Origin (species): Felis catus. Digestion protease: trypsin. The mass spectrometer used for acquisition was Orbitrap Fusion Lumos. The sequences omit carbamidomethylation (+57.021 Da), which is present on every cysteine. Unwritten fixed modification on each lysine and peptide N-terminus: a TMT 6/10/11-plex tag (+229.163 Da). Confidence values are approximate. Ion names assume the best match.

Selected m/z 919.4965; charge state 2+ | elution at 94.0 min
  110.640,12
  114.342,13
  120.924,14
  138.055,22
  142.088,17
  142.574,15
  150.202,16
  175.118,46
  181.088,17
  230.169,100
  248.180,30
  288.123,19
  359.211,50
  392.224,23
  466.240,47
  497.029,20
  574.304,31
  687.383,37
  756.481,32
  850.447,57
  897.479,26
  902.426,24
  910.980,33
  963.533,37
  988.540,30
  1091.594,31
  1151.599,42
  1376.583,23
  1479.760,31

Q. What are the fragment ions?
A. y1 at 175.118, y8 at 988.540, y9 at 1151.599, y12 at 1479.760, b1 at 359.211, b3 at 574.304, b4 at 687.383, b5 at 850.447, b6 at 963.533, b7 at 1091.594, p-NH3++ at 910.980, cleaved tag at 230.169

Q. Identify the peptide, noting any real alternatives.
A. ENTIYLQIQTTER (confidence 0.99)

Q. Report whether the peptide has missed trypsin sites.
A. None present.

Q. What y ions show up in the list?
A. y1, y8, y9 and y12.